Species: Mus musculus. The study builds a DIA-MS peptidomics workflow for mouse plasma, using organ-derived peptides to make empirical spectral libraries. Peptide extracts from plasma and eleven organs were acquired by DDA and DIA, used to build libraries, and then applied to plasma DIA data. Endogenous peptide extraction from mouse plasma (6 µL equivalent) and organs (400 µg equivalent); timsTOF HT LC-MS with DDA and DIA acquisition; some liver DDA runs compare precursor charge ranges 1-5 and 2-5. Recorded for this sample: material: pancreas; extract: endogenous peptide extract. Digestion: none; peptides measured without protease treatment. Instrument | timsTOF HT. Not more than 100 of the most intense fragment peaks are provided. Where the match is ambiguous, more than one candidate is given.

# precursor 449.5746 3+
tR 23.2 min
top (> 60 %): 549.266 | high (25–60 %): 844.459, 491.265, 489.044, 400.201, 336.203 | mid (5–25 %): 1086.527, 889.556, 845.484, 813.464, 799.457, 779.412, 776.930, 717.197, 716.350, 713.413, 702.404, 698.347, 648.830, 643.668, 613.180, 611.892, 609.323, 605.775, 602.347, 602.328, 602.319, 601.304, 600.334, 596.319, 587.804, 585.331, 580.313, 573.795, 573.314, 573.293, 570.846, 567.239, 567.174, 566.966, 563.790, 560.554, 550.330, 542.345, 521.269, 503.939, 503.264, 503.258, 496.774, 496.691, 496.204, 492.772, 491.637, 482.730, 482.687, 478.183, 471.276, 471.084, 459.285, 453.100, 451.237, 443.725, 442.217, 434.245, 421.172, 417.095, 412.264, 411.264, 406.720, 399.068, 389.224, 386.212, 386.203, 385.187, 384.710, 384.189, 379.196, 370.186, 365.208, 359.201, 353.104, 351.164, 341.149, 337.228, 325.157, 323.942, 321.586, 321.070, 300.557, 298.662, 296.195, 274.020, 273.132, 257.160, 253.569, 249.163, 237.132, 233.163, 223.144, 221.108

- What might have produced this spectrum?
  KQEYPVVHYLA
How sure: 0.99

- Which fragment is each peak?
  b2: 257.160
b3: 386.203
b8^2+: 491.265
y4: 503.264
a4: 521.269
b4: 549.266
b9-H2O^2+: 563.790
y10-NH3^2+: 601.304
y5: 602.328
b7: 844.459